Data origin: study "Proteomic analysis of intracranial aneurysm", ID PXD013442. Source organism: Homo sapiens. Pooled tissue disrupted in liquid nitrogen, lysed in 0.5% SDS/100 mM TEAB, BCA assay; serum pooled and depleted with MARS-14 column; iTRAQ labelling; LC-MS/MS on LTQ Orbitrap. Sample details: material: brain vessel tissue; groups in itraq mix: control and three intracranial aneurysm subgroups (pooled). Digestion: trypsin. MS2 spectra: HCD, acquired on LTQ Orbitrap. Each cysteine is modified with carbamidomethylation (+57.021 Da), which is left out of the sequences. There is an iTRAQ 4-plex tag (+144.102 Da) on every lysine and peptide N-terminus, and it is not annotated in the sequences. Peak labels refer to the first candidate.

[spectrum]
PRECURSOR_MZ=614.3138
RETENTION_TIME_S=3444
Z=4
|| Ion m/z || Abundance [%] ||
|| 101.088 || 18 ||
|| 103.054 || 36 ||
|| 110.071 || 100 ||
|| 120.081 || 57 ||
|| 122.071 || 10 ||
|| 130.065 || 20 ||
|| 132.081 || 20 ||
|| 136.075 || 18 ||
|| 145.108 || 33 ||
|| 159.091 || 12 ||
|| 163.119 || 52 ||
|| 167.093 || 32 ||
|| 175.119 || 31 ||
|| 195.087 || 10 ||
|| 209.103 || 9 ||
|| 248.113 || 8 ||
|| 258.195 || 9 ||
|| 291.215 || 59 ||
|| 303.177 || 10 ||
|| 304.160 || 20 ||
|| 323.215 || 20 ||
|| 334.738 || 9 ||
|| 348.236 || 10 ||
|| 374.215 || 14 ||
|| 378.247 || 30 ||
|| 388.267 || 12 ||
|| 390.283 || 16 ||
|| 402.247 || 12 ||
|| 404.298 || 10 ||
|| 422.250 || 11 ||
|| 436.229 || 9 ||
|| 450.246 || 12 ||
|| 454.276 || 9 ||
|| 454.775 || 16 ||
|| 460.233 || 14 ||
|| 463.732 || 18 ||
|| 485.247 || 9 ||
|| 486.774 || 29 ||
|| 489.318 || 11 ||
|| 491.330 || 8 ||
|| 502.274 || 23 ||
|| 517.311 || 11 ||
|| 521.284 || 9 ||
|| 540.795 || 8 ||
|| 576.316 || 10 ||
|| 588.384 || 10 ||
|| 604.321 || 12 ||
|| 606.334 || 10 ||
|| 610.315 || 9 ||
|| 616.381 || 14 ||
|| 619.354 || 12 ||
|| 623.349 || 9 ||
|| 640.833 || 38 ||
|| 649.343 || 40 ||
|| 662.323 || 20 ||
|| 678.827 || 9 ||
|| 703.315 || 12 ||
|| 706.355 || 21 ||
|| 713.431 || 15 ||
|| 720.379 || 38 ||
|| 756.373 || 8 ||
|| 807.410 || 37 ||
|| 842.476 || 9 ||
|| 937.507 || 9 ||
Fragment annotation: 175.119 is y1 | 303.177 is y2 | 374.215 is y3 | 502.274 is y4 | 649.343 is y5 | 720.379 is y6 | 807.410 is y7 | 258.195 is b1 | 713.431 is b6 | 842.476 is b7 | 540.795 is b9(2+) | 576.316 is b10(2+) | 640.833 is b11(2+) | 706.355 is b12(2+) | 485.247 is y4-NH3 | 463.732 is y8-H2O(2+) | 678.827 is y12-H2O(2+) | 209.103 is int(HA) | 110.071 is immonium H | 120.081 is immonium F | 145.108 is tag ion
Sequence: ILAGDVETHAEMVHSAFQAQR
Certainty: 99%
Modifications: only the fixed ones | Monoisotopic mass: 2453.2243 Da | Precursor mass error: +0.7 ppm | Share of listed intensity explained: 44% | Cleavages seen: 14 of 20 | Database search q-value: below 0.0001 | Source protein: Adenylyl cyclase-associated protein 2 (CAP2, P40123) | Position in protein: 66-86 | Taxon: Homo sapiens | Precursor neutral mass: 2453.226 Da | Order not fixed by the main ion series: L2-V6, T8-H9, V13-H14